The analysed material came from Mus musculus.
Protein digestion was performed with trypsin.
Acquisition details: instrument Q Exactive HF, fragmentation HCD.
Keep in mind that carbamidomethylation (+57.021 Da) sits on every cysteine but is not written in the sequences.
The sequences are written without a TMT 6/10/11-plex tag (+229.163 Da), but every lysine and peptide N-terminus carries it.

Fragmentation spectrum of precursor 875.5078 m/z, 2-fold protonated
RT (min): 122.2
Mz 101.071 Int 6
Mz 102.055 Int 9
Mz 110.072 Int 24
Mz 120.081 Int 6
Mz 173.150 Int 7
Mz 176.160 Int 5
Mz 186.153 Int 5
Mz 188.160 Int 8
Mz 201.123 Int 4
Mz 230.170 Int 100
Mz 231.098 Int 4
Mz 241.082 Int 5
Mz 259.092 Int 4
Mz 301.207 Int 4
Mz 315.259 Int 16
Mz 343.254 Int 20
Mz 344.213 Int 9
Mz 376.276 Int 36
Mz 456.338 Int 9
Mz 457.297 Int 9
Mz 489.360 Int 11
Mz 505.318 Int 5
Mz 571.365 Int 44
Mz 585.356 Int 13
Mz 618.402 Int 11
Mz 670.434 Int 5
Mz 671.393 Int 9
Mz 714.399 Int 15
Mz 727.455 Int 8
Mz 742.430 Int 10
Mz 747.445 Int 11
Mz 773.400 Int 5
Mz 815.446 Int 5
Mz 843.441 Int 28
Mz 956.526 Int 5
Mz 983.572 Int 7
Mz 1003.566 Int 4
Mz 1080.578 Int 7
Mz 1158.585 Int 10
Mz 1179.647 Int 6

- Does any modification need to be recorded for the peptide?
  No.

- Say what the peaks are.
  y1 376.276, y2 489.360, y3 618.402, y4 747.445, y7 1080.578, y8 1179.647, b1 343.254, b2 456.338, b3 571.365, b4 670.434, b5 727.455, b7 1003.566, a1 315.259, Imm-E 102.055, Imm-F 120.081, intact tag 230.170

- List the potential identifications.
  1) ILDVGFEEELK (99%)